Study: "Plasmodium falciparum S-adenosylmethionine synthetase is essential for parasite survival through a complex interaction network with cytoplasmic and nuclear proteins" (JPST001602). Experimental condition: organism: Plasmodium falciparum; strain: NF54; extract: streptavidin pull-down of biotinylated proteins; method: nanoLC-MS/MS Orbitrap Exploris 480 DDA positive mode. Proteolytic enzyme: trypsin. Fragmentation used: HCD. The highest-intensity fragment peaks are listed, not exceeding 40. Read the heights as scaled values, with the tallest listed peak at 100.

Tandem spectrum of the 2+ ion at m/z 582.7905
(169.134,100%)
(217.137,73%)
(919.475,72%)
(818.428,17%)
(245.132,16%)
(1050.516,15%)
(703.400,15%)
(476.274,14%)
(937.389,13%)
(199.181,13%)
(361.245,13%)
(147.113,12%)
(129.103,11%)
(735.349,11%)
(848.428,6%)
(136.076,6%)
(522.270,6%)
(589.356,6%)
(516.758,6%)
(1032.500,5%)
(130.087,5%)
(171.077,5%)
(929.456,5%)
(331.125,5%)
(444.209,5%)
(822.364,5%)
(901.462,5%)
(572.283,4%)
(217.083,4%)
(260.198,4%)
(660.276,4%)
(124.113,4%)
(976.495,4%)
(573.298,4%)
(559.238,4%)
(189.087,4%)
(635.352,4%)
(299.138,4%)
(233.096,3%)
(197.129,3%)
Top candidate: STQIYYFSR
Confidence: high, 85%
Other possibilities: nothing close
Mods: none
Calculated mass: 1163.5611 Da
Error: +4.6 ppm
Bonds covered: 4 of 8
Residues the ladder does not order: S1-T2, Y6-R9
Matched peaks: y(5) = 735.349, y(6) = 848.428, imm(Y) = 136.076, b(2)-18 = 171.077, y(4) = 572.283, y(7) = 976.495, b(2) = 189.087, b(3)-18 = 299.138